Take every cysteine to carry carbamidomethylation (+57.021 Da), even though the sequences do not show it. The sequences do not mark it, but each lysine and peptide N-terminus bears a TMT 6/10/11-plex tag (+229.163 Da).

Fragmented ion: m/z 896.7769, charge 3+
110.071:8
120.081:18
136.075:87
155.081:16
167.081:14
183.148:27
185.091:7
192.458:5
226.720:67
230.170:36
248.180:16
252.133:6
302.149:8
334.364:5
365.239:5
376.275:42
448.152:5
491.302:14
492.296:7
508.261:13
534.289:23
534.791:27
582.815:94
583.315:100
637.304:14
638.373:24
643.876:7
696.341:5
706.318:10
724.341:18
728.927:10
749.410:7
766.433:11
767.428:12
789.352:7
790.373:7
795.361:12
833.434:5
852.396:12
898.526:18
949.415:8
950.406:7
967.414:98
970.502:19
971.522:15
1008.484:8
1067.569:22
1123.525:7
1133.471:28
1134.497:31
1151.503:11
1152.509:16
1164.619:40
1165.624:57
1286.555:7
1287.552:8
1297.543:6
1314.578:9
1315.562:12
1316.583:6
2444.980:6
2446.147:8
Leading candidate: YDESAGDPSYPIPPGFQFDK 99%
Molecular formula: C119[13C]8H180N24[15N]2O38
Error: -2.7 ppm
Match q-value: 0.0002
Protein match: (thale cress) hypothetical protein (AXX17_At1g48980, A0A178W6Q7)
Measured neutral mass: 2687.309 Da
Assignments: 120.081 = immonium F, 136.075 = immonium Y, 155.081 = internal PG, 167.081 = internal PS-H2O, 185.091 = internal PS, 230.170 = intact tag, 252.133 = internal PPG, 302.149 = internal PGF, 365.239 = a1, 376.275 = y1, 491.302 = y2, 508.261 = b2, 534.289 = y7²⁺, 534.791 = y7²⁺+i, 582.815 = y8²⁺, 583.315 = y8²⁺+i, 637.304 = b3, 638.373 = y3, 696.341 = a4, 706.318 = b4-H2O, 724.341 = b4, 749.410 = y4-NH3, 766.433 = y4, 795.361 = b5, 852.396 = b6, 949.415 = b7-H2O, 950.406 = b7-H2O+i, 967.414 = b7, 970.502 = y6, 971.522 = y6+i, 1067.569 = y7, 1133.471 = b9-H2O, 1151.503 = b9, 1164.619 = y8, 1165.624 = y8+i, 1286.555 = a10, 1287.552 = a10+i, 1314.578 = b10, 1315.562 = b10+i, 1316.583 = b10+2i

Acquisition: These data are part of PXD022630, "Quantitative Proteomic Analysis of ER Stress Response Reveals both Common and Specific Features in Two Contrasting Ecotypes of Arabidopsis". The sample is from Arabidopsis thaliana. Sample details: material: whole seedlings. Proteins were proteolysed with trypsin. Peptides were fragmented with HCD and the spectra were recorded on Q Exactive.